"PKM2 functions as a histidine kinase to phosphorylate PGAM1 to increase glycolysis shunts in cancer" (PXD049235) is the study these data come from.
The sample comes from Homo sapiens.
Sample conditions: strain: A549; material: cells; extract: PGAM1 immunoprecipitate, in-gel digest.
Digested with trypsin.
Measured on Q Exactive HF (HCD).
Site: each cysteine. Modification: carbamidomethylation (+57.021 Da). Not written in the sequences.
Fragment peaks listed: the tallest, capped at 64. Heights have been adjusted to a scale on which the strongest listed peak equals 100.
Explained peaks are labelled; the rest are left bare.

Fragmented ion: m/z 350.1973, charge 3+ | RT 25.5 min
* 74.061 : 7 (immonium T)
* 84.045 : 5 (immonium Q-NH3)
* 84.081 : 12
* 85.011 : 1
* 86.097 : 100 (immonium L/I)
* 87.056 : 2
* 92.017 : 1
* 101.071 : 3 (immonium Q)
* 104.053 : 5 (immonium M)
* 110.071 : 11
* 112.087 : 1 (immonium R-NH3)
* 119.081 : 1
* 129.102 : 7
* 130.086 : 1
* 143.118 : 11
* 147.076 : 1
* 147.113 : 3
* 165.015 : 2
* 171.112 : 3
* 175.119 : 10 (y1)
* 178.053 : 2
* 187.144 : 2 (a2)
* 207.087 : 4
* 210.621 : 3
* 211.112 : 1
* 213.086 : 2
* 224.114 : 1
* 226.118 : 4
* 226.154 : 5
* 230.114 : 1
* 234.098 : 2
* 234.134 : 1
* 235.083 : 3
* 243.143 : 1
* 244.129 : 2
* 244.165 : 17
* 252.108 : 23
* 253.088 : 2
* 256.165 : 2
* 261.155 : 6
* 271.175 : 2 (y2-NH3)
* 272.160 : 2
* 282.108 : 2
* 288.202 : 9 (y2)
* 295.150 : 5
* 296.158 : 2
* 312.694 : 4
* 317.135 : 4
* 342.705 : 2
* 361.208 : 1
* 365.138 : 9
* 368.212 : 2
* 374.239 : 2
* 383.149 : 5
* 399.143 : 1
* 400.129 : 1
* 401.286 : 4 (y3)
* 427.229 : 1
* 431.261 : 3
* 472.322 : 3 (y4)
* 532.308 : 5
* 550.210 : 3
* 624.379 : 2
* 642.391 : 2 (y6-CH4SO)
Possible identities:
- LTQSM[+15.9949]AIIR - 0.30
Measured neutral mass: 1047.570 Da